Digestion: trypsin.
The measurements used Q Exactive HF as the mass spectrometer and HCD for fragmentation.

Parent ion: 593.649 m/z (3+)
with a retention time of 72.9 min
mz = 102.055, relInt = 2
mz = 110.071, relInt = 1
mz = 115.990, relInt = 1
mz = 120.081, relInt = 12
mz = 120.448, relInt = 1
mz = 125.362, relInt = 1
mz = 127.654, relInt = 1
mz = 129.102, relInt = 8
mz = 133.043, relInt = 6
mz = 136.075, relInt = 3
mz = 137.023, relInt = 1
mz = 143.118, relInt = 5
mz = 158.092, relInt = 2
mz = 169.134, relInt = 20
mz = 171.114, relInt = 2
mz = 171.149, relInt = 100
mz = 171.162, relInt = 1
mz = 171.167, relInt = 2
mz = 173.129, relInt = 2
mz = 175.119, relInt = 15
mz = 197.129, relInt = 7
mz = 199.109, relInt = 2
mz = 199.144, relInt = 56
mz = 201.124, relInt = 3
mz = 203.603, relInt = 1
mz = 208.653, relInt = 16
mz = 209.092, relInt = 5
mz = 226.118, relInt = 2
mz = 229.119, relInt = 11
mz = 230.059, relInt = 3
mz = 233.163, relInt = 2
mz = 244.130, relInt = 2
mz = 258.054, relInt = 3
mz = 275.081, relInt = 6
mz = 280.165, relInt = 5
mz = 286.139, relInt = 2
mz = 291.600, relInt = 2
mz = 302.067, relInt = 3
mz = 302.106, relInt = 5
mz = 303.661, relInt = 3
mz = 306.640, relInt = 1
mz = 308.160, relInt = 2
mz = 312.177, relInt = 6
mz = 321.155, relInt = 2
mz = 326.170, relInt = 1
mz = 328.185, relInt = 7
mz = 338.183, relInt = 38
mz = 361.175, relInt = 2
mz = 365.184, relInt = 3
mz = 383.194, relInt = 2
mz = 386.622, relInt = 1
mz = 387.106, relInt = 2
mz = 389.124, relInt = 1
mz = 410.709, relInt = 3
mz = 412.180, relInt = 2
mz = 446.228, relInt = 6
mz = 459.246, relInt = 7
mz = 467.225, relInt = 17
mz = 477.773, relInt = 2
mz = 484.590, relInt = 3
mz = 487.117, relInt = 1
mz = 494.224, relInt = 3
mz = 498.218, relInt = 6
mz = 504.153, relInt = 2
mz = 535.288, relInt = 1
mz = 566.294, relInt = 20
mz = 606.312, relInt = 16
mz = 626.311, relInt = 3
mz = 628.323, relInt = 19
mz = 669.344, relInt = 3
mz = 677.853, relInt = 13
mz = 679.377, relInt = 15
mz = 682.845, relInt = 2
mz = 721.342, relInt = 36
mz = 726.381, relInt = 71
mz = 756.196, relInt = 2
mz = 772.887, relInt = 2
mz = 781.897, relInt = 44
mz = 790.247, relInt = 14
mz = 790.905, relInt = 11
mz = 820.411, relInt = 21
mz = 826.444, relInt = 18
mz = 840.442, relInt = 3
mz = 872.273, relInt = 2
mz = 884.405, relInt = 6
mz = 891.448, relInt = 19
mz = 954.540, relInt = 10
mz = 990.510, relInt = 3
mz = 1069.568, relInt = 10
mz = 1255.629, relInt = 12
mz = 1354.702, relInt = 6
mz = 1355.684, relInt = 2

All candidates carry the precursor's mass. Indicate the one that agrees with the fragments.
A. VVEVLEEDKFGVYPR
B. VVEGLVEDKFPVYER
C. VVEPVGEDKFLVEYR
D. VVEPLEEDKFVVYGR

Answer: C
Matching the b and y ions to the spectrum gives 6 for A, 8 for B, 19 for C and 8 for D.

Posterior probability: 99%
Interpreted peaks:
102.055 immonium E
120.081 immonium F
136.075 immonium Y
158.092 y1-NH3
169.134 internal PV-CO
171.149 a2
175.119 y1
197.129 internal PV
199.144 b2
201.124 internal VE-CO
229.119 internal VE
244.130 internal DK
286.139 internal VGE
308.160 internal VEP-H2O
321.155 y2-NH3
326.170 internal VEP
328.185 b3
338.183 y2
383.194 internal EPVG
467.225 y3
477.773 y7^2
484.590 y12^3
498.218 internal PVGED
535.288 y8^2
566.294 y4
626.311 internal PVGEDK
628.323 y10^2
669.344 y11-NH3^2
677.853 y11^2
679.377 y5
726.381 y12^2
781.897 y13-H2O^2
790.905 y13^2
826.444 y6
840.442 y14^2
954.540 y7
1069.568 y8
1255.629 y10
1354.702 y11
Probable second peptide in the scan: C(+57.02)NNDNGDVAVDFFHR, charge 3, m/z 593.92; its peaks: b2 275.081, y2 312.177, b3 389.124, y3 459.246, b4 504.153, y4 606.312, y5 721.342, b7 790.247, y6 820.411, y7 891.448, y8 990.510